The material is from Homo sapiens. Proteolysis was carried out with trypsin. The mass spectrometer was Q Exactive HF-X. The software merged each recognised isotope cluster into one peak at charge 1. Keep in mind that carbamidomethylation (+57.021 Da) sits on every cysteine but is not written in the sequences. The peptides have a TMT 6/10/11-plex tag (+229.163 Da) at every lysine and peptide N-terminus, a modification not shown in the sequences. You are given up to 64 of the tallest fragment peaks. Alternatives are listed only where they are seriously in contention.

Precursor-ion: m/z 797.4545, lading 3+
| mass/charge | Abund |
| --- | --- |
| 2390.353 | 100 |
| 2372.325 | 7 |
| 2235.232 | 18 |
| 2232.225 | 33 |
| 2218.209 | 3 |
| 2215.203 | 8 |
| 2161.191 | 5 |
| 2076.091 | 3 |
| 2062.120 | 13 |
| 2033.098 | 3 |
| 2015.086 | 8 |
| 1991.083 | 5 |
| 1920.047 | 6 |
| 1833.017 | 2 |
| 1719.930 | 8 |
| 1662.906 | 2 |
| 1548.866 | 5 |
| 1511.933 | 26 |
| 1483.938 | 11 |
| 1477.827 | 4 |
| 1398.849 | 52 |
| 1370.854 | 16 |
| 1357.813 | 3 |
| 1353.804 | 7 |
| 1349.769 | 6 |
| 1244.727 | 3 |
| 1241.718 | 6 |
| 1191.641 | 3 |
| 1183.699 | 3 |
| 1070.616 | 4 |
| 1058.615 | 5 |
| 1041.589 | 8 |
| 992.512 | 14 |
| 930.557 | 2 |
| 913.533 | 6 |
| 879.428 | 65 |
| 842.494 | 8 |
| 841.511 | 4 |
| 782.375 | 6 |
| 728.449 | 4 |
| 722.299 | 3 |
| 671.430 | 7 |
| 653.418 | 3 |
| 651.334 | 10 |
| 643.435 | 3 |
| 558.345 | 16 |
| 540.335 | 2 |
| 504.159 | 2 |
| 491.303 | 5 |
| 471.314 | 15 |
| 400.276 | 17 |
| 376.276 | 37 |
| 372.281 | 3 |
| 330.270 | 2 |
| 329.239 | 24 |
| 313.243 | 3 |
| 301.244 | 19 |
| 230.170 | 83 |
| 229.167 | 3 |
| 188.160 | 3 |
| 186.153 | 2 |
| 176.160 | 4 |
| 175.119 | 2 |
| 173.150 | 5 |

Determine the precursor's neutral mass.
The value is 2389.342 Da, the product of (m/z − 1.00728) and 3.

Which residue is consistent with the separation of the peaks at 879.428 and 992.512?
Difference 113.084, in line with leucine or isoleucine (L/I) (residue mass 113.084).

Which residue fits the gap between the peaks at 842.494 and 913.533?
That is a gap of 71.039, so it matches alanine (A) (residue mass 71.037).

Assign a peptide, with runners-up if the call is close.
1. VAASIGNAQKLPMCDK (confident)

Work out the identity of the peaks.
y1+ 376.276, y2+ 491.303, y3+ 651.334, y4+ 782.375, y5+ 879.428, y6+ 992.512, y7+ 1349.769, y8+ 1477.827, y9+ 1548.866, y10+ 1662.906, y11+ 1719.930, y12+ 1833.017, y13+ 1920.047, y14+ 1991.083, y15+ 2062.120, b1+ 329.239, b2+ 400.276, b3+ 471.314, b4+ 558.345, b5+ 671.430, b6+ 728.449, b7+ 842.494, b8+ 913.533, b9+ 1041.589, b10+ 1398.849, b11+ 1511.933, b15+ 2015.086, b4-H2O+ 540.335, b5-H2O+ 653.418, a1+ 301.244, a2+ 372.281, a5+ 643.435, a10+ 1370.854, a11+ 1483.938, precursor+ 2390.353, int. PMCD 504.159, tag ion 230.170